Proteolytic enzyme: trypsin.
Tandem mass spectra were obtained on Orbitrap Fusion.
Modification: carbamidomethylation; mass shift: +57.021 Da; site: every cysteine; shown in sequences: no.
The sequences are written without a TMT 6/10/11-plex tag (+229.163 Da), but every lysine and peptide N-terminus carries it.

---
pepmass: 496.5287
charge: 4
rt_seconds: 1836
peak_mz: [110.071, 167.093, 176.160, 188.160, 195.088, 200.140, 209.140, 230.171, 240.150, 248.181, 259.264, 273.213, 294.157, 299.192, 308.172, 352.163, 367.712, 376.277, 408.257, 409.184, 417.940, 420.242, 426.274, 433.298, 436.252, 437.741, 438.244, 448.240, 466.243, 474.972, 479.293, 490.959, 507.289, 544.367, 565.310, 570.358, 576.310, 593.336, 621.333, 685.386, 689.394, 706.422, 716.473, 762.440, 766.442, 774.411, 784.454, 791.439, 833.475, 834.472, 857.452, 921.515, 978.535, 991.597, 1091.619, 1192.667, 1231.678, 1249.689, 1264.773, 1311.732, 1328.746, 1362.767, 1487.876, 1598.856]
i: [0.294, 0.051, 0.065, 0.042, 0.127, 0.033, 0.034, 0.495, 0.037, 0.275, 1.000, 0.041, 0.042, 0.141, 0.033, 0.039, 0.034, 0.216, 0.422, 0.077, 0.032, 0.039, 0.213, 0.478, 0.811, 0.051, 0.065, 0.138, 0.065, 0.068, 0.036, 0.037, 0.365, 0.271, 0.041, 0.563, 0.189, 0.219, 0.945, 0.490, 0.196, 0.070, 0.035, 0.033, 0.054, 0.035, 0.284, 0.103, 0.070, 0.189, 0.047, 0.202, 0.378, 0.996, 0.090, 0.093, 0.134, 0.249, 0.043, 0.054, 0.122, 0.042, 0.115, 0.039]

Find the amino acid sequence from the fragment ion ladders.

The precursor ion at m/z 496.5287 carries charge 4+, so its neutral mass is 1982.086 Da.

In the y series, reading runs from the C-terminus and begins at water plus a proton (19.018):
y1 376.277: +357.259 = K(+229.16)
y2 433.298: +57.021 = G
y3 570.358: +137.060 = H
y4 685.386: +115.028 = D
y5 784.454: +99.068 = V
y6 921.515: +137.061 = H
y7 978.535: +57.020 = G
y8 1091.619: +113.084 = L/I
y9 1192.667: +101.048 = T
y10 1249.689: +57.022 = G
y11 1362.767: +113.078 = L/I
Delta mass, final y ion to intact peptide (MH+): 620.33 = a stretch that the mass alone does not identify

The b-ion series, read from the N-terminus, with a start of 1.007 (one proton):
b1 299.192: +298.185 = S(-18.01) with the terminal +229.16
b2 436.252: +137.060 = H
b3 507.289: +71.037 = A
b4 621.333: +114.044 = N
b6 791.439: +170.106 = a gap that may be A + V, or G + L/I (this step gives no order)

Spectrum assigned to S(-18.01)HANIGTIGHVDHGK (calc. 1982.085 Da). Note that the steps do not separate L from I.

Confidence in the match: 0.90
Annotated peaks:
y1+ +K: 376.277
y2+ +G: 433.298
y3+ +H: 570.358
y4+ +D: 685.386
y5+ +V: 784.454
y6+ +H: 921.515
y7+ +G: 978.535
y8+ +I: 1091.619
y9+ +T: 1192.667
y10+ +G: 1249.689
y11+ +I: 1362.767
b1+ +S(-18.01): 299.192
b2+ +H: 436.252
b3+ +A: 507.289
b4+ +N: 621.333
b5++ +I: 367.712
b6+ +G: 791.439
y5-H2O+: 766.442
y10-H2O+: 1231.678
b6-NH3+: 774.411
b7-H2O++: 437.741
a2+: 408.257
a3+: 479.293
a4+: 593.336
int. GH-CO: 167.093
int. GH: 195.088
int. GHV: 294.157
int. IGH: 308.172
int. HVD: 352.163
int. GHVD: 409.184
immonium H: 110.071
intact tag: 230.171